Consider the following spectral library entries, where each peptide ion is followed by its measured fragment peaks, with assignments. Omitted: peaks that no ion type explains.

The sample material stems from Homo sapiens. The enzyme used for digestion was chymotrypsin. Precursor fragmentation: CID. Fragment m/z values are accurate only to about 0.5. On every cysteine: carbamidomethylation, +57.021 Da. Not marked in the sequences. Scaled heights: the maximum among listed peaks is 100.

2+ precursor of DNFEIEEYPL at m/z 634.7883
229.18 (56.2) <y2>; 230.14 (12.2) <b2>; 377.12 (4.2) <b3>; 392.26 (46.3) <y3>; 393.25 (13.1) <y3 isotope>; 489.25 (3.7) <b4-NH3>; 503.29 (5.2) <y4-H2O>; 506.21 (19.3) <b4>;
507.24 (7.5) <b4 isotope>; 521.29 (19.4) <y4>; 522.27 (9.1) <y4 isotope>; 602.18 (11.3) <b5-NH3>; 603.21 (5.6) <b5-NH3 isotope>; 619.29 (100.0) <b5>; 625.66 (12.6) <p-H2O 2+>; 650.32 (67.9) <y5>;
730.23 (21.0) <b6-H2O>; 748.28 (19.1) <b6>; 763.39 (15.6) <y6>; 860.28 (6.5) <b7-NH3>; 877.36 (39.7) <b7>; 892.60 (14.1) <y7>; 893.42 (9.3) <y7 isotope>; 1023.38 (23.2) <b8-NH3>;
1024.36 (19.3) <b8-NH3 isotope>; 1040.44 (57.0) <b8>
Estimated probability: 99%

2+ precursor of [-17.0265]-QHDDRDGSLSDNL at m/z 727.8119
430.25 (21.6) <y4-H2O>; 431.10 (4.5) <y4-H2O isotope>; 448.25 (9.2) <y4>; 561.32 (5.9) <y5>; 605.47 (13.7) <b11 2+>; 662.61 (100.0) <b12 2+>; 663.33 (54.7) <y12-H2O 2+>; 719.10 (49.8) <p-H2O 2+>;
750.29 (7.4) <b6>; 894.29 (7.2) <b8>; 976.56 (14.5) <y9>; 1007.42 (23.1) <b9>; 1008.45 (18.3) <b9 isotope>; 1094.51 (9.1) <b10>; 1095.49 (6.8) <b10 isotope>; 1209.52 (6.3) <b11>
Estimated probability: 99%

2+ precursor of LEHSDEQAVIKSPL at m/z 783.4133
229.18 (16.5) <y2>; 316.23 (25.6) <y3>; 380.25 (9.1) <b3>; 444.33 (35.6) <y4>; 445.25 (9.1) <y4 isotope>; 557.37 (34.5) <y5>; 558.28 (13.3) <y5 isotope>; 582.26 (14.1) <b5>;
656.49 (11.2) <y6>; 662.60 (93.7) <y12 2+>; 669.56 (79.0) <b12 2+>; 711.21 (18.0) <b6>; 718.13 (30.8) <b13 2+ or y13-H2O 2+>; 774.69 (79.0) <p-H2O 2+>; 839.40 (11.4) <b7>; 855.58 (7.5) <y8>;
910.41 (18.9) <b8>; 911.44 (9.0) <b8 isotope>; 984.56 (10.9) <y9>; 1009.49 (80.8) <b9>; 1010.47 (46.4) <b9 isotope>; 1099.52 (9.5) <y10>; 1122.57 (100.0) <b10>; 1123.54 (68.1) <b10 isotope>;
1186.65 (12.7) <y11>; 1187.64 (11.2) <y11 isotope>; 1250.66 (32.5) <b11>; 1251.57 (20.5) <b11 isotope>; 1337.68 (35.0) <b12>; 1338.67 (23.3) <b12 isotope>
Estimated probability: 99%